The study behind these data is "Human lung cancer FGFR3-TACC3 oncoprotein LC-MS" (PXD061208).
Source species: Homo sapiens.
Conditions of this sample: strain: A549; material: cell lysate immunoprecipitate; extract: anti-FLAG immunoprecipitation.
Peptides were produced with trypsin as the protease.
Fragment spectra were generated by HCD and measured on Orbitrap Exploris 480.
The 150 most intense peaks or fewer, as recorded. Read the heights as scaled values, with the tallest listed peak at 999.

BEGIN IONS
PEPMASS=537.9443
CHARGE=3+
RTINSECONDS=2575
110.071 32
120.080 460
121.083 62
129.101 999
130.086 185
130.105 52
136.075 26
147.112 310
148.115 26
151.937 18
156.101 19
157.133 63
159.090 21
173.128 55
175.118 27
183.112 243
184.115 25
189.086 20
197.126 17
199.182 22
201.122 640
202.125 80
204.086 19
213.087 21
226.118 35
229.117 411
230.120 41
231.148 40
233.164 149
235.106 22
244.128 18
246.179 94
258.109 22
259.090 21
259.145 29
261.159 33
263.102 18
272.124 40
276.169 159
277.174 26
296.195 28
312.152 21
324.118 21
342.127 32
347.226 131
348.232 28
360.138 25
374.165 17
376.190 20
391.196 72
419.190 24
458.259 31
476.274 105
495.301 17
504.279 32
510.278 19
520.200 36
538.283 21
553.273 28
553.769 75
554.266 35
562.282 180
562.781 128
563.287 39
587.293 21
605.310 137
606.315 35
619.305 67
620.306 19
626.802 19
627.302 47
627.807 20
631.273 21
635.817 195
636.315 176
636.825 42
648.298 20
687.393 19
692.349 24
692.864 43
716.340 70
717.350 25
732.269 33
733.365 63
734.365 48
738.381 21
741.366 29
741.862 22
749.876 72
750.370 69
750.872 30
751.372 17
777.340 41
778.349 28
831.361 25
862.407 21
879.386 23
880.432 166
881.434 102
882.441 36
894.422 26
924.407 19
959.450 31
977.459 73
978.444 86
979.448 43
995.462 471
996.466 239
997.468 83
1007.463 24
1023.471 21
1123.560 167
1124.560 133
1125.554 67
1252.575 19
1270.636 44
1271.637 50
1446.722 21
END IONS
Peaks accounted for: 120.080 (Imm-F), 121.083 (Imm-F iso1), 129.101 (y1-H2O), 130.086 (y1-NH3), 130.105 (y1-H2O iso1), 147.112 (y1), 148.115 (y1 iso1), 201.122 (a2), 202.125 (a2 iso1), 229.117 (b2), 230.120 (b2 iso1), 233.164 (int(IF-CO)), 235.106 (int(DF-CO)), 244.128 (int(KD)), 246.179 (y2), 258.109 (int(QE)), 259.090 (int(EE)), 261.159 (int(IF)), 263.102 (int(DF)), 276.169 (int(FK)), 277.174 (int(FK) iso1), 342.127 (int(EET-H2O)), 347.226 (y3), 348.232 (y3 iso1), 360.138 (int(EET)), 391.196 (int(FKD)), 458.259 (y4-H2O), 476.274 (y4), 504.279 (int(DIFK)), 520.200 (int(DFQE)), 553.273 (y9-H2O++), 553.769 (y9-NH3++), 554.266 (y9-NH3++ iso1), 562.282 (y9++), 562.781 (y9++ iso1), 563.287 (y9++ iso2), 587.293 (y5-H2O), 605.310 (y5), 606.315 (y5 iso1), 626.802 (y10-H2O++), 627.302 (y10-NH3++), 627.807 (y10-NH3++ iso1), 635.817 (y10++), 636.315 (y10++ iso1), 692.349 (y11++), 716.340 (y6-NH3), 733.365 (y6), 734.365 (y6 iso1), 741.366 (y12-NH3++), 741.862 (y12-NH3++ iso1), 749.876 (y12++), 880.432 (y7), 881.434 (y7 iso1), 882.441 (y7 iso2), 977.459 (y8-H2O), 978.444 (y8-NH3), 979.448 (y8-NH3 iso1), 995.462 (y8), 996.466 (y8 iso1), 997.468 (y8 iso2), 1123.560 (y9), 1124.560 (y9 iso1), 1125.554 (y9 iso2), 1270.636 (y10), 1271.637 (y10 iso1)
Peptide: LDIFKDFQEETVK - almost certain, 99%
Mods: none
Chemical formula: C74H114N16O24
Explained intensity: 82%
Bond coverage: 12 of 12
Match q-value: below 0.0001
Protein's organism: Homo sapiens
Observed mass: 1610.811 Da
Residues whose order the peaks leave open: none